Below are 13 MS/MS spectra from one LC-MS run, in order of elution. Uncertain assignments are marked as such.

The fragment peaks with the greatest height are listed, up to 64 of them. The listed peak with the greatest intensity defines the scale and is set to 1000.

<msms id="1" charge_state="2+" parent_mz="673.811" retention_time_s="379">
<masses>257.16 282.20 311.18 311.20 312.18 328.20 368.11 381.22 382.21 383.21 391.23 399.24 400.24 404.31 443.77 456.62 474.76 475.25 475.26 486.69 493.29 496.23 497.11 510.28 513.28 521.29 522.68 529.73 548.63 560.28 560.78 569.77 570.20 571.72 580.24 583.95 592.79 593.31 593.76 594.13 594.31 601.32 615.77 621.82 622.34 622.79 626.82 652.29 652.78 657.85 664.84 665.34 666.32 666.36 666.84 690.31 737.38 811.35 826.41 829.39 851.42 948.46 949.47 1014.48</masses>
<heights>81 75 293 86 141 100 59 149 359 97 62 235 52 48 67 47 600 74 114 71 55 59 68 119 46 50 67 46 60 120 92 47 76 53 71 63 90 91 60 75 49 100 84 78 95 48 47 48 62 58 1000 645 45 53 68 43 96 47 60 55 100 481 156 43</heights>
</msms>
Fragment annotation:
mz,ion
257.16,b2
311.18,b3-NH3
328.20,b3
381.22,b4-H2O
382.21,b4-NH3
383.21,b4-NH3 iso1
399.24,b4
400.24,b4 iso1
474.76,y10^2+
496.23,b5
510.28,y11^2+
521.29,y5
593.31,b7-NH3
622.34,y6
664.84,precursor-H2O^2+
737.38,y7
826.41,b9
851.42,y9
948.46,y10
949.47,y10 iso1
1014.48,a11
Top hit: QQAAPGGN(deam)TSEASK - 0.95
Cleavages seen: 7 of 13 | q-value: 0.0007 | Residues the ladder does not order: S10-K14

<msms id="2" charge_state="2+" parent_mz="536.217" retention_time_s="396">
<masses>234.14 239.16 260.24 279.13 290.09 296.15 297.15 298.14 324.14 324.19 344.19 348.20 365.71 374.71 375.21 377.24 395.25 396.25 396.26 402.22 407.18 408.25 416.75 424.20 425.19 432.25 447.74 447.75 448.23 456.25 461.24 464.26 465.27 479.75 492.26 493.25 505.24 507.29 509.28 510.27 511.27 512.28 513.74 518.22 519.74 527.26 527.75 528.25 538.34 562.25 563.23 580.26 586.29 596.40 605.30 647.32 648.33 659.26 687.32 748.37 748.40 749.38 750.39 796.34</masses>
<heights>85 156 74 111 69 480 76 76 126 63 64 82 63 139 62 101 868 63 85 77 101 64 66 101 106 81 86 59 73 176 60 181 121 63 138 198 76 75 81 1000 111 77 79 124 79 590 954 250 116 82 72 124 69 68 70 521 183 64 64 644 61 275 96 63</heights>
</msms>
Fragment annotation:
mz,ion
296.15,a2
324.14,b2
374.71,y6^2+
377.24,y3-H2O
395.25,y3
396.25,y3 iso1
407.18,b3-H2O
425.19,b3
456.25,y7^2+
493.25,y4-NH3
510.27,y4
511.27,y4 iso1
527.26,precursor-H2O^2+
562.25,b4
647.32,y5
648.33,y5 iso1
659.26,b5-H2O
748.37,y6
Top hit: C(cam)YTHN(deam)GYR - 0.98
Cleavages seen: 5 of 7 | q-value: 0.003 | Residues the ladder does not order: G6-R8

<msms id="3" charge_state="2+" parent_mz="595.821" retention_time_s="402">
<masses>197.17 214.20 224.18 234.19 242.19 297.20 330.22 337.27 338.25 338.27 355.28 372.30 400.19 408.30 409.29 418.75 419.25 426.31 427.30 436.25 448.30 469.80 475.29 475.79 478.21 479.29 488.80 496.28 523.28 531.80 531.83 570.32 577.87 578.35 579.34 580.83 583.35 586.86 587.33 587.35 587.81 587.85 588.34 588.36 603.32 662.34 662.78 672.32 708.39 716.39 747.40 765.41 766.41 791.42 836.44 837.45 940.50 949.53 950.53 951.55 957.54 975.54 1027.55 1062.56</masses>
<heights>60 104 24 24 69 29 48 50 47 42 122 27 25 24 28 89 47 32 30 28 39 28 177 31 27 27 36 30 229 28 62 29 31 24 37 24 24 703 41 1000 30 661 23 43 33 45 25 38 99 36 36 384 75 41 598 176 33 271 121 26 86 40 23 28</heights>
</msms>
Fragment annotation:
mz,ion
214.20,a2
224.18,b2-H2O
234.19,y2
242.19,b2
337.27,b3-H2O
355.28,b3
408.30,b4-H2O
409.29,b4-NH3
418.75,y8^2+
426.31,b4
436.25,y4
475.29,y9^2+
523.28,y5
531.83,y10^2+
586.86,precursor-H2O^2+
708.39,y6
747.40,y7-H2O
765.41,y7
766.41,y7 iso1
836.44,y8
837.45,y8 iso1
940.50,b9-NH3
949.53,y9
950.53,y9 iso1
957.54,b9
1027.55,b10-NH3
1062.56,y10
Top hit: QLIAGK(cam)SSDSK - 0.75

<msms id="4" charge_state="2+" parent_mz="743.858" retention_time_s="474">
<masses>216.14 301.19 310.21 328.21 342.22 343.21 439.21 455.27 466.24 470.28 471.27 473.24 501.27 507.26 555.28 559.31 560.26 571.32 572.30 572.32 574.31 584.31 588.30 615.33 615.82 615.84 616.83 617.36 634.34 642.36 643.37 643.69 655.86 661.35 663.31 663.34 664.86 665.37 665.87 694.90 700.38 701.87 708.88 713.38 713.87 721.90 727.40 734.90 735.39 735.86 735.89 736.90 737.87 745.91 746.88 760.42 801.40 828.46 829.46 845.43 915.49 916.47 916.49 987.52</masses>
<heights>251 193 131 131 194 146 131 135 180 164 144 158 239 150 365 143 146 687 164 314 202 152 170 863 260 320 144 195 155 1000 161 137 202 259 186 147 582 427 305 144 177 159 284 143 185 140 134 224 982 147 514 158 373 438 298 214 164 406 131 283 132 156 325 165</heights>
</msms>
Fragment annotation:
mz,ion
342.22,y3
470.28,y5
473.24,a5
501.27,b5
555.28,b6-NH3
571.32,y6
572.30,b6
615.33,y12^2+
642.36,y7
643.37,y7 iso1
664.86,y13^2+
734.90,precursor-H2O^2+
828.46,y8
829.46,y8 iso1
845.43,b8
915.49,y9
916.49,b9
Top hit: ASVNEASK(cm)ATGASVH - 0.75

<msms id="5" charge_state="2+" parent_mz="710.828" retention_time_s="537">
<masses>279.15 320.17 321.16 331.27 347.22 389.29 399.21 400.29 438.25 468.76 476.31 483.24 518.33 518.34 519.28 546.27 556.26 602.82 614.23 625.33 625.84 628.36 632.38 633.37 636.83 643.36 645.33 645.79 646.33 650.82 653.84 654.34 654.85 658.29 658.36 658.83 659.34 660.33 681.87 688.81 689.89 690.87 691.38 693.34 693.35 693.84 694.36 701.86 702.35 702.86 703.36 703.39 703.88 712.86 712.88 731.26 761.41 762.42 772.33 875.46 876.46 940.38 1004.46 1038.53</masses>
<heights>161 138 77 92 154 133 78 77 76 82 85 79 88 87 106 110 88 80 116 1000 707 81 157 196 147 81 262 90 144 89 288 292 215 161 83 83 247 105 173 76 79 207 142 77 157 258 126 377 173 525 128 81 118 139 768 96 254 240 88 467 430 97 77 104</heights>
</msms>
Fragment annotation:
mz,ion
389.29,b3
399.21,y3-NH3
476.31,a4
658.29,y5
772.33,y6
875.46,b8
1004.46,b9
Top hit: C(cam)DLDGSNIEQLR at M+1 - 0.25

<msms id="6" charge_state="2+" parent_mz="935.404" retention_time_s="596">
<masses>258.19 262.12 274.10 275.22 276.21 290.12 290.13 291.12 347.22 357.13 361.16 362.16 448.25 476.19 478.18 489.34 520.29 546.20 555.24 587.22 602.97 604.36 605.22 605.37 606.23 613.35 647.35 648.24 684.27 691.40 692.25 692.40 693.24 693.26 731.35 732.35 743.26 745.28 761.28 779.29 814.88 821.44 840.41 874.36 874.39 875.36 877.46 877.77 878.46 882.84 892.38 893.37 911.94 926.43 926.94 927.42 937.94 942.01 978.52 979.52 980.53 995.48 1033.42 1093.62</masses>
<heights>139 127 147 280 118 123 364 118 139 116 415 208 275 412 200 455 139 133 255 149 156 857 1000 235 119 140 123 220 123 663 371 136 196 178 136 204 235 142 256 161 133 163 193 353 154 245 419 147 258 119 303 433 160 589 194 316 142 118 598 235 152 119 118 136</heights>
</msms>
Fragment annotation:
mz,ion
258.19,y2-NH3
262.12,a2
275.22,y2
290.13,b2
361.16,b3
448.25,a4
476.19,b4
489.34,y4
587.22,b5-H2O
604.36,y5
605.22,b5
691.40,y6
761.28,b7-H2O
779.29,b7
874.36,b8-H2O
877.46,y8
892.38,b8
926.43,precursor-H2O^2+
978.52,y9
979.52,y9 iso1
Top hit: C(cam)EADESSITGESN(deam)TIQK - 0.85; C(cam)EADESSITGESNTIQ(deam)K - 0.10
The site of the modification is ambiguous.
Cleavages seen: 11 of 16 | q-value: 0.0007 | Residues the ladder does not order: C1-E2, G10-E11, T14-I15, Q16-K17

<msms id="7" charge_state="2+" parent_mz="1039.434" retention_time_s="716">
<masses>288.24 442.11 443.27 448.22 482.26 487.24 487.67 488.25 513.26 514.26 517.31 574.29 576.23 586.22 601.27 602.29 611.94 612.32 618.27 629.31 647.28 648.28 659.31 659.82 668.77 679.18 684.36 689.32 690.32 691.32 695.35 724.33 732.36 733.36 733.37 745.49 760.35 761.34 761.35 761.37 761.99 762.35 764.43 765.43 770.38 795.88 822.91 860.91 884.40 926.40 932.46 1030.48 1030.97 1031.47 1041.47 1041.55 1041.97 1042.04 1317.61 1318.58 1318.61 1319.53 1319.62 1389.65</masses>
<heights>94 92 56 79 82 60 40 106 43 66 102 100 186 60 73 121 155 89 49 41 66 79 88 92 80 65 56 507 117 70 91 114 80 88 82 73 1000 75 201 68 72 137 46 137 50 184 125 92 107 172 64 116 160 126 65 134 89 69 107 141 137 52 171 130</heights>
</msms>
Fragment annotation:
mz,ion
288.24,y2
487.24,b4
601.27,b5-NH3
618.27,b5
659.82,y13^2+
689.32,b6
690.32,y6
695.35,y14^2+
732.36,a7
760.35,b7
761.35,y7
860.91,y17^2+
926.40,b9-H2O
932.46,y9
1031.47,b10
1317.61,b13
1318.58,y13
1389.65,y14
Top hit: IDEEMAAPSSDGNAGDDN(deam)LR - 0.85
Cleavages seen: 10 of 19 | Residues the ladder does not order: I1-E3, P8-S10, G12-N13, G15-N18, L19-R20

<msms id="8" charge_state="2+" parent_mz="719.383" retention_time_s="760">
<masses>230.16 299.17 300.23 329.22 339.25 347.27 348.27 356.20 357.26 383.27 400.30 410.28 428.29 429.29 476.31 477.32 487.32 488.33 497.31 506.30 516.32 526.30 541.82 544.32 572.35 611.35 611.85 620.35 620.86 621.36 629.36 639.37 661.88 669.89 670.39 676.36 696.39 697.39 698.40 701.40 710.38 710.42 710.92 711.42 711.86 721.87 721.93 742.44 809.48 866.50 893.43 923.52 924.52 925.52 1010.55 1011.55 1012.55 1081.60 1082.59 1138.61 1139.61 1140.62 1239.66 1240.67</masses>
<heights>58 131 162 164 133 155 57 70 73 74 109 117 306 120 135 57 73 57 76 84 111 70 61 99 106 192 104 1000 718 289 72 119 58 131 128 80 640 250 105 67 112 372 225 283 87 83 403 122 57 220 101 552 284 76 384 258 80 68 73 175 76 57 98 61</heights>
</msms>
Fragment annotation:
mz,ion
230.16,y2-H2O
300.23,b3
329.22,a4 or y3-H2O
339.25,b4-H2O
347.27,y3
357.26,b4
400.30,a5
410.28,b5-H2O
428.29,b5
429.29,b5 iso1
476.31,y4
477.32,y4 iso1
487.32,a6
497.31,b6-H2O
544.32,a7
572.35,b7
611.35,b8-H2O
620.35,y13^2+
629.36,b8
639.37,y5
669.89,y14^2+
696.39,y6
697.39,y6 iso1
710.42,precursor-H2O^2+
742.44,b9
809.48,y7
866.50,y8
923.52,y9
924.52,y9 iso1
1010.55,y10
1011.55,y10 iso1
1081.60,y11
1138.61,y12
1139.61,y12 iso1
1239.66,y13
1240.67,y13 iso1
Top hit: VVTGASGGIGYEVTK - 0.99
Cleavages seen: 12 of 14 | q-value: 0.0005 | Residues the ladder does not order: V13-K15

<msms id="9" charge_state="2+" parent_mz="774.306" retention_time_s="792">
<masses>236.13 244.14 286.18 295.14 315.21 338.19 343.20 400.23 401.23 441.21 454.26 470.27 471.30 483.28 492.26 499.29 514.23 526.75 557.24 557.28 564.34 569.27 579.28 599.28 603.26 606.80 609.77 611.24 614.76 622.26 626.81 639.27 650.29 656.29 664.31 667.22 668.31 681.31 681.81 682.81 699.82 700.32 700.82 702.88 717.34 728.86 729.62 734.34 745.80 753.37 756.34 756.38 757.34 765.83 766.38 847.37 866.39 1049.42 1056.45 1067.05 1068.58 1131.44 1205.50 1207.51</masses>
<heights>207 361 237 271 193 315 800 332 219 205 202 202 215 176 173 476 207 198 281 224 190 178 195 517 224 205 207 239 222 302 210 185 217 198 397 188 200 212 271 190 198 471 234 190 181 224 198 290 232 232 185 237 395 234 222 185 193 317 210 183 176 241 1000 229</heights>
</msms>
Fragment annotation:
mz,ion
244.14,b3
315.21,a4
343.20,b4
400.23,b5
471.30,a6
499.29,b6
603.26,y11^2+
664.31,b13^2+
681.31,y13^2+
1049.42,y9
1131.44,y10-NH3
1205.50,y11
Top hit: DAGVGVDDDHQSMAM - 0.98
Cleavages seen: 6 of 14 | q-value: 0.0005 | Residues the ladder does not order: D1-A2, D7-M13, A14-M15

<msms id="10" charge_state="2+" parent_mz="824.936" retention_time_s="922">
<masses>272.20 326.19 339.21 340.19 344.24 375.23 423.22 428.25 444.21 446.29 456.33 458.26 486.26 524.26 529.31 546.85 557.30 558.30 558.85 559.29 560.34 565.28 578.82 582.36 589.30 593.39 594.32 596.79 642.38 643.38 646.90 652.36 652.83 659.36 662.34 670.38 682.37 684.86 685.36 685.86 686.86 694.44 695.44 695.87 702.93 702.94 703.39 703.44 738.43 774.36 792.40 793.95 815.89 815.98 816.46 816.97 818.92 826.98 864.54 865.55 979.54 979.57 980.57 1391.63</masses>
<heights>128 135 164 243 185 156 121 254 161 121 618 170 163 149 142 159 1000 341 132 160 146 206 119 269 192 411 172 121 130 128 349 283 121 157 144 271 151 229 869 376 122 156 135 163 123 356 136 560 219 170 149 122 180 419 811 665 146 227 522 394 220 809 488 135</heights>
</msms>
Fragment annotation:
mz,ion
340.19,b3-H2O
456.33,y4
458.26,a4
486.26,b4
529.31,a5
546.85,y10^2+
557.30,b5
558.30,b5 iso1
582.36,y11^2+
593.39,y5
594.32,y5 iso1
642.38,a6
652.36,b6-H2O
670.38,b6
694.44,y6
702.94,y13^2+
815.98,precursor-H2O^2+
864.54,y8
979.57,y9
980.57,y9 iso1
Top hit: EDLQALN(deam)GITHPAIR - 0.95
Cleavages seen: 8 of 14 | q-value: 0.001 | Residues the ladder does not order: E1-D2, L3-Q4, G8-I9, P12-R15

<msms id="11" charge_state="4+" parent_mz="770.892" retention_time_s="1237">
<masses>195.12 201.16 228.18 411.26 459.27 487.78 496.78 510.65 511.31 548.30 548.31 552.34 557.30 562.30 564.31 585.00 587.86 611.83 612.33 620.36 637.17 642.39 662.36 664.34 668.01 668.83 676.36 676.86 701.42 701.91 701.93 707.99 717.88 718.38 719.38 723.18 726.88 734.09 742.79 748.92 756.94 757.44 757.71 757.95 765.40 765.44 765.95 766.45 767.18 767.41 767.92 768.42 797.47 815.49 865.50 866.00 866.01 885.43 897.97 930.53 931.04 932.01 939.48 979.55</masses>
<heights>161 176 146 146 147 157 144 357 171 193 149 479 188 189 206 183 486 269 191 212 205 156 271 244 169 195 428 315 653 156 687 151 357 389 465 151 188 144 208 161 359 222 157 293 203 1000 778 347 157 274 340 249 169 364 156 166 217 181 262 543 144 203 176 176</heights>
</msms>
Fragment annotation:
mz,ion
496.78,b10^2+
552.34,y9^2+
562.30,b11^2+
587.86,y10^2+
611.83,b12^2+
642.39,y5
662.36,b7
676.36,b13^2+
701.42,y12^2+
717.88,b14-H2O^2+
726.88,b14^2+
765.44,y13^2+
865.50,y15^2+
979.55,y17^2+
Top hit: VN(deam)GGHPVTTQMVETVQNLAPNLHPEQIR - 0.85
Cleavages seen: 11 of 27 | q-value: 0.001 | Residues the ladder does not order: V1-V7, T8-Q10, N17-L18, P20-H23, P24-R28

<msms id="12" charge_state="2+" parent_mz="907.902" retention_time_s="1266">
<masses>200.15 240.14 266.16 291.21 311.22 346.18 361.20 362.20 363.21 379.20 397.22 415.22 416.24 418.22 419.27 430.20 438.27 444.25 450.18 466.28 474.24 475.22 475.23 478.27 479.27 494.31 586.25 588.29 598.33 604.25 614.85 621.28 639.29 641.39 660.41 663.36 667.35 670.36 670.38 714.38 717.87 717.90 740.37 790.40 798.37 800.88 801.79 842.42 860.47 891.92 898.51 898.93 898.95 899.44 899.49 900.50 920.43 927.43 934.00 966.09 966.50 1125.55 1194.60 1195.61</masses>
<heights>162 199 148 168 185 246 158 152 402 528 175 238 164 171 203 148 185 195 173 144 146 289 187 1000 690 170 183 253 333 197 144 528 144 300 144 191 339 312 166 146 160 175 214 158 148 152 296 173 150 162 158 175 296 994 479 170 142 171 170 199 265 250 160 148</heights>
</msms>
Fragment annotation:
mz,ion
200.15,b2
291.21,y3
346.18,b3-NH3
363.21,b3
474.24,b4-H2O
475.22,b4-NH3
604.25,b5-NH3
621.28,b5
667.35,y6
898.95,precursor-H2O^2+
966.50,y8
1194.60,y10
1195.61,y10 iso1
Top hit: QAYEEPMWLNFN(deam)GSK - 0.85; QAYEEPMWLN(deam)FNGSK - 0.15
The site of the modification is ambiguous.
Cleavages seen: 6 of 14 | Residues the ladder does not order: Q1-A2, P6-M7, W8-L9, N10-N12, G13-K15

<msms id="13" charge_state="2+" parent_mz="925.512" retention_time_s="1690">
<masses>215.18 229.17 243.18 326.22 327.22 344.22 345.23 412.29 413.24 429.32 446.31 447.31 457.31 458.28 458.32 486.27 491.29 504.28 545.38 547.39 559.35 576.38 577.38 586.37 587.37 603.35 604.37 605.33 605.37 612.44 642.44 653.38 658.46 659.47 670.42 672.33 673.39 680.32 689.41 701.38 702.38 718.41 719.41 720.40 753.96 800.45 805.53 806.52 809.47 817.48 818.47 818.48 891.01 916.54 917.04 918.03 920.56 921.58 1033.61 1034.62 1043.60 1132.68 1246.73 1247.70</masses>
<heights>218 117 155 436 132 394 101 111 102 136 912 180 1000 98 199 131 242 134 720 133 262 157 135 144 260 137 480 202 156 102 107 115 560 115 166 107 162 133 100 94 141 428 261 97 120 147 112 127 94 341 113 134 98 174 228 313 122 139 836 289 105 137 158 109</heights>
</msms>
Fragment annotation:
mz,ion
215.18,b2
229.17,y2-NH3
326.22,b3-H2O
344.22,b3
429.32,a4 or y4-NH3
446.31,y4
447.31,y4 iso1
457.31,b4
458.28,b4 iso1
545.38,y5
576.38,a5
586.37,b5-H2O
604.37,b5
605.33,b5 iso1
658.46,y6
659.47,y6 iso1
701.38,b6-NH3
718.41,b6
719.41,b6 iso1
753.96,y13^2+
800.45,b7-NH3
805.53,y7
817.48,b7
818.47,b7 iso1
916.54,precursor-H2O^2+
1033.61,y9
1034.62,y9 iso1
1132.68,y10
1246.73,y11
1247.70,y11 iso1
Top hit: LTELFNVNNFIVSLAR - 0.99
Cleavages seen: 10 of 15 | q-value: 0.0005 | Residues the ladder does not order: L1-T2, S13-R16

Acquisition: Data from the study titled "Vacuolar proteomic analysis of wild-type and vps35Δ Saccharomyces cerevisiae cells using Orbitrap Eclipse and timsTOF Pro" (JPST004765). Sample organism: Saccharomyces cerevisiae. Label-free proteomics of vacuoles isolated from wild-type and vps35Δ (retromer-deficient) Saccharomyces cerevisiae BY4741 cells harvested at stationary phase. The aim is to identify retromer cargoes that accumulate on vacuoles when retromer fails and that promote vacuolar membrane curvature linked to lipid droplet degradation. Vacuoles isolated from stationary-phase yeast cells; label-free LC-MS/MS acquired on Orbitrap Eclipse and timsTOF Pro for cross-validation. Enzymatic digestion was performed using trypsin. MS2 resolution: low (0.5 m/z tolerance).